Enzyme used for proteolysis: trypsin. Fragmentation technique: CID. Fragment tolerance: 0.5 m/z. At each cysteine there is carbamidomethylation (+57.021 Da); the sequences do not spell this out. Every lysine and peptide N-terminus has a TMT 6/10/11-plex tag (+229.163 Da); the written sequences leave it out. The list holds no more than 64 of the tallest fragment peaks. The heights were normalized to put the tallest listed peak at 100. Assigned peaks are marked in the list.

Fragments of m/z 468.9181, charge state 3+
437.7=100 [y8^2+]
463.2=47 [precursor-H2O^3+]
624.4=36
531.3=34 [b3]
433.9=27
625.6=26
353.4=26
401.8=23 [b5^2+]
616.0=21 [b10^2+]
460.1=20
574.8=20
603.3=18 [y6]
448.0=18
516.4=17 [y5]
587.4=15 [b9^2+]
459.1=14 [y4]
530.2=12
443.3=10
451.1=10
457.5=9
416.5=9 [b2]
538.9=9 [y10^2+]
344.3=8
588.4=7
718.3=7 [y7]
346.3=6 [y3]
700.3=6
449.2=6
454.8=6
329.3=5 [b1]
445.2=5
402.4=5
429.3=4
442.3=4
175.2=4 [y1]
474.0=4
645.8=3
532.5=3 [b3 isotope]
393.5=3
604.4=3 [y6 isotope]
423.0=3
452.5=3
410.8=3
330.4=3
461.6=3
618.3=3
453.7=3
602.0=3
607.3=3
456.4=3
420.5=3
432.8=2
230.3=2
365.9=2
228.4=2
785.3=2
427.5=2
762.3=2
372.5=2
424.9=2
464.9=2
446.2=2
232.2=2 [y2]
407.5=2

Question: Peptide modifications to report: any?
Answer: No reportable modification.

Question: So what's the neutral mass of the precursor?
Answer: The expression (m/z − 1.00728) × 3 evaluates to 1403.732 Da.

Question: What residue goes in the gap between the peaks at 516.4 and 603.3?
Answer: The interval measures 86.9 and matches serine (S), residue mass 87.0.

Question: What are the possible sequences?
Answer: VSDRDSGLNGR (very strong)

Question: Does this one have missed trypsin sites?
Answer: Yes: after R4 (1 in all).

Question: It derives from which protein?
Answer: Protocadherin-19 (Pcdh19, Q80TF3), residues 373 to 383.